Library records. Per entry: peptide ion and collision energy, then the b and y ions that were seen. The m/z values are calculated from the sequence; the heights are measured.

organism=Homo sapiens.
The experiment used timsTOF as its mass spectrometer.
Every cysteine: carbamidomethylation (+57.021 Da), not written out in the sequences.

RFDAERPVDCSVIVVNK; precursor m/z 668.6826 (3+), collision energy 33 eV
261.156 368 y2
360.224 373 y3
388.196 535 b6^2
419.204 421 b3
459.293 339 y4
490.241 153 b4
543.770 545 b9^2
619.283 220 b5
667.301 502 b11^2
716.836 339 b12^2
757.903 291 y13^2
773.378 999 b13^2
775.385 378 b6
793.422 531 y14^2
822.912 841 b14^2
850.935 425 y15^2
872.437 244 b7
872.446 430 b15^2
918.508 139 y8
929.467 555 b16^2

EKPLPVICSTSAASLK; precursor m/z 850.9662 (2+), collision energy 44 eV
258.145 643 b2
355.198 577 b3
468.282 999 b4
924.445 663 y9
1037.530 643 y10
1233.651 375 y12
1443.788 384 y14

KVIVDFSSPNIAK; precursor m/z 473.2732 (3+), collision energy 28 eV
440.323 281 b4
445.277 454 y4
542.330 999 y5
544.293 581 b10^2
555.350 763 b5
629.362 799 y6
716.394 599 y7
863.462 427 y8
1087.578 908 b10

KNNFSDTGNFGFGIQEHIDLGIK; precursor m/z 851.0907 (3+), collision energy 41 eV
317.218 647 y3
357.188 260 b3
430.302 640 y4
545.329 506 y5
591.762 999 b11^2
658.413 816 y6
693.807 387 b13^2
706.315 542 b6
795.472 302 y7
923.478 450 y17^2
924.515 338 y8
978.428 464 b9
1003.971 739 b18^2
1052.573 197 y9
1061.485 703 b19^2

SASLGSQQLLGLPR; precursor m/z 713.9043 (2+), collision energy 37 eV
272.172 386 y2
385.256 346 y3
416.214 386 b5
442.277 413 y4
555.361 226 y5
631.305 613 b7
668.445 400 y6
759.363 373 b8
796.504 719 y7
872.447 67 b9
924.562 473 y8
1011.595 999 y9
1068.616 60 y10
1155.637 493 b12

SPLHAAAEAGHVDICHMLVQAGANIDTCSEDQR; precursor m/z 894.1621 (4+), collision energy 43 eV
435.235 484 b4
547.247 423 y4
577.309 564 b6
619.259 380 y10^2
634.279 306 y5
654.778 294 y11^2
765.362 576 b15^2
777.389 300 b8
848.426 282 b9
895.357 398 y7
899.412 533 b17^2
905.448 178 b10
955.954 306 b18^2
1005.488 147 b19^2
1010.384 558 y8
1069.517 999 b20^2
1123.468 190 y9
1133.546 447 b22^2
1226.086 141 b24^2

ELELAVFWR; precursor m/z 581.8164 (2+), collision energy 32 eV
243.134 629 b2
361.198 999 y2
372.177 474 b3
508.267 456 y3
556.298 715 b5
607.335 792 y4
678.372 603 y5
791.456 405 y6
920.499 439 y7

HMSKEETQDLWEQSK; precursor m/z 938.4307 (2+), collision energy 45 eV
269.107 999 b2
362.203 683 y3
484.234 326 b4
491.246 599 y4
742.319 273 b6
1033.495 221 y8
1263.585 620 y10
1514.658 442 b12

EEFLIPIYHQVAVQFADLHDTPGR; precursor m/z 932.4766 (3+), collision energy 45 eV
259.092 342 b2
329.193 218 y3
341.667 624 y6^2
406.161 512 b3
430.241 290 y4
491.241 197 y9^2
519.245 427 b4
545.268 201 y5
628.805 653 y11^2
632.329 161 b5
682.327 306 y6
729.382 117 b6
895.950 419 y16^2
910.438 117 y8
977.482 342 y17^2
1005.529 161 b8
1082.550 999 y19^2
1128.543 97 y10
1139.092 262 y20^2
1195.634 201 y21^2
1234.118 145 b21^2
1369.715 403 b11

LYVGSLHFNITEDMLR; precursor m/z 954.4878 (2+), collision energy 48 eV
277.155 711 b2
288.203 702 y2
376.223 711 b3
419.243 387 y3
433.245 270 b4
520.277 999 b5
534.270 630 y4
633.361 603 b6
663.313 945 y5
764.361 180 y6
770.420 783 b7
877.445 369 y7
917.488 387 b8
991.488 486 y8
1138.556 207 y9
1275.615 90 y10

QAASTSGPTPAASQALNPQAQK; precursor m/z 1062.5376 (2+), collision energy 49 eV
346.208 796 y3
358.172 432 b4
571.320 550 y5
603.273 999 b7
685.363 914 y6
798.447 356 y7
801.374 415 b9
869.484 711 y8
969.464 737 b11
1084.575 288 y10
1226.649 440 y12
1521.802 423 y15
1665.855 110 y17

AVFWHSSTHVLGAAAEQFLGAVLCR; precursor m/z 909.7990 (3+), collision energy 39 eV
448.234 319 y3
504.261 604 b4
576.783 512 b10^2
618.339 663 y5
633.325 999 b11^2
661.836 739 b12^2
675.361 537 y6
697.354 781 b13^2
732.873 596 b14^2
788.419 462 y15^2
788.445 378 y7
832.913 201 b16^2
837.953 663 y16^2
896.942 764 b17^2
935.513 823 y8
970.476 252 b18^2
1027.018 311 b19^2
1044.039 353 y20^2
1063.572 294 y9
1091.047 445 b21^2
1112.568 495 y21^2
1192.614 646 y10
1263.651 176 y11
1334.688 411 y12